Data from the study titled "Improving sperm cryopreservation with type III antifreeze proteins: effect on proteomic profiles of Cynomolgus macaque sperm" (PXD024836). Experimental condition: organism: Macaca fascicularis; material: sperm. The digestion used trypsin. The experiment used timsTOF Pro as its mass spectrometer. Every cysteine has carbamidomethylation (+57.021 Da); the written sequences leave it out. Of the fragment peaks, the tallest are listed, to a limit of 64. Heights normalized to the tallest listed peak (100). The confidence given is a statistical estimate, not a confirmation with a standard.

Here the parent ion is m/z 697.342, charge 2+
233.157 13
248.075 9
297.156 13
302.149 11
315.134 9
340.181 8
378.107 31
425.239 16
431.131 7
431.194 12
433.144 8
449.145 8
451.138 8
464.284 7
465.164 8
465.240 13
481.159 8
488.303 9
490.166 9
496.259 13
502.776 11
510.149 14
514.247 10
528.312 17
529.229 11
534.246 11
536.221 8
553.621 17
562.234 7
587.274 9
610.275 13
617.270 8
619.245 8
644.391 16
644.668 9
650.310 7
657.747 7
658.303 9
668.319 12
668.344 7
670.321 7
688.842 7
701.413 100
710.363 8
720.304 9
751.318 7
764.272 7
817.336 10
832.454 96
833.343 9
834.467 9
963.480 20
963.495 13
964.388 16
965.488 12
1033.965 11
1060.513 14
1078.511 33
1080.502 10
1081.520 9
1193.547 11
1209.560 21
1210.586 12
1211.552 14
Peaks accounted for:
- 488.303: y4
- 644.391: y6
- 701.413: y7
- 832.454: y8
- 963.495: y9
- 1078.511: y10
- 1209.560: y11
- 431.194: b4
- 562.234: b5
- 1060.513: y10-H2O
- 688.842: precursor-NH3++
Plausible peptides: {"ALMDMMGGVLEVK": "high, 99%"}
PTMs: none; Elemental formula: C59H104N14O18S3; Calculated mass: 1392.6815 Da; Intensity explained: 37%; Bonds covered: 7 of 12; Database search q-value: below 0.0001; Order taken from the database: A1-L2, G8-V9, L10-K13